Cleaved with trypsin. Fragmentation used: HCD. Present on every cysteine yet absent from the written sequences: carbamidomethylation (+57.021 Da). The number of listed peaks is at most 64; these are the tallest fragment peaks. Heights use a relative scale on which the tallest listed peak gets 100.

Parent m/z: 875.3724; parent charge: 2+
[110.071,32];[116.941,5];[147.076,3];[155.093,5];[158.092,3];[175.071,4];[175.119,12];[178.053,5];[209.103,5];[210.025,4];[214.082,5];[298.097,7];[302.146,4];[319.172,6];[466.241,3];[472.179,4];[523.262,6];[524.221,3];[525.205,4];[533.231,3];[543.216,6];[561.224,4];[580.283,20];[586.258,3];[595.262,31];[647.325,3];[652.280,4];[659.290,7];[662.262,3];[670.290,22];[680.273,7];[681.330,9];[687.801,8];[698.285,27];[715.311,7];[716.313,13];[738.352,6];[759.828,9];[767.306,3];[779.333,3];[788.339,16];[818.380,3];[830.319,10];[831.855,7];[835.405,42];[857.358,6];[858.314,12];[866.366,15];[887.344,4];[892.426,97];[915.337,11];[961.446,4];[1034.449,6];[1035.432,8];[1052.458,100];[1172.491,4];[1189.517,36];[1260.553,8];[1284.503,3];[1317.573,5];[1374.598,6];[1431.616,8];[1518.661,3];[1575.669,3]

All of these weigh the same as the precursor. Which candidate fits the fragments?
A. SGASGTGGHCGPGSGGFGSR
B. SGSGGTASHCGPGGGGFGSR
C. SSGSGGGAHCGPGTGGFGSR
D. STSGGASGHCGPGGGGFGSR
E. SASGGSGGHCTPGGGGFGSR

C
Matched b and y ions stand at 7 for A, 10 for B, 30 for C, 7 for D and 15 for E.

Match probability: 99%
Labelled peaks: {"175.119": "y_1", "319.172": "y_3", "466.241": "y_4", "523.262": "y_5", "580.283": "y_6", "681.330": "y_7", "738.352": "y_8", "835.405": "y_9", "892.426": "y_10", "1052.458": "y_11", "1189.517": "y_12", "595.262": "y_12^2", "1260.553": "y_13", "1317.573": "y_14", "659.290": "y_14^2", "1374.598": "y_15", "687.801": "y_15^2", "1431.616": "y_16", "716.313": "y_16^2", "1518.661": "y_17", "759.828": "y_17^2", "1575.669": "y_18", "788.339": "y_18^2", "831.855": "y_19^2", "175.071": "b_2", "561.224": "b_8", "698.285": "b_9", "858.314": "b_10", "915.337": "b_11", "1284.503": "b_16", "158.092": "y_1-17", "302.146": "y_3-17", "818.380": "y_9-17", "1034.449": "y_11-18", "1035.432": "y_11-17", "1172.491": "y_12-17", "586.258": "y_12-18^2", "779.333": "y_18-18^2", "214.082": "b_3-18", "472.179": "b_7-18", "543.216": "b_8-18", "680.273": "b_9-18", "147.076": "a_2", "533.231": "a_8", "670.290": "a_9", "830.319": "a_10", "887.344": "a_11", "866.366": "prec-18^2", "209.103": "internal AH", "298.097": "internal HC", "110.071": "imm H"}